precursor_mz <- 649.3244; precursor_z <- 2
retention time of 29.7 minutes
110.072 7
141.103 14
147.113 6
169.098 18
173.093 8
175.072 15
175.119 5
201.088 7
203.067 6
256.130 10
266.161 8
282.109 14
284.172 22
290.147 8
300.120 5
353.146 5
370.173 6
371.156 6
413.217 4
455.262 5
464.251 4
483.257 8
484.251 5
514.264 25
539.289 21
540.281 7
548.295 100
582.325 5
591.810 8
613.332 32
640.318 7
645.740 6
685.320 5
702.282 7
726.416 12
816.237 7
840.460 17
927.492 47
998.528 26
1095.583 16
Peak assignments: H immonium 110.07; internal-PA-CO 141.10; y1 147.11; internal-PA 169.10; a2 175.07; b2 203.07; internal-SPA 256.13; y2-H2O 266.16; b3-H2O 282.11; y2 284.17; b3 300.12; b4-H2O 353.15; internal-PASN 370.17; b4 371.16; y3 413.22; y8^2 464.25; internal-PASNI 483.26; y4 514.26; y10-H2O^2 539.29; y10^2 548.30; internal-PASNIV 582.33; y11^2 591.81; y5 613.33; prec-H2O^2 640.32; b7 685.32; y6 726.42; y7 840.46; y8 927.49; y9 998.53; y10 1095.58
Sequence: N(+0.98)SPASNIVTEHK, confident
Mods: deamidation on N1
Formula: C54H88N16O21
Precursor error: +2.5 ppm
Matched intensity: 88%
Protein: Gametocyte-specific factor 1 (GTSF1, Q8WW33)
Position in protein: 130-141
Organism: Homo sapiens

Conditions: Source species: Homo sapiens. Spectra were acquired by HCD fragmentation.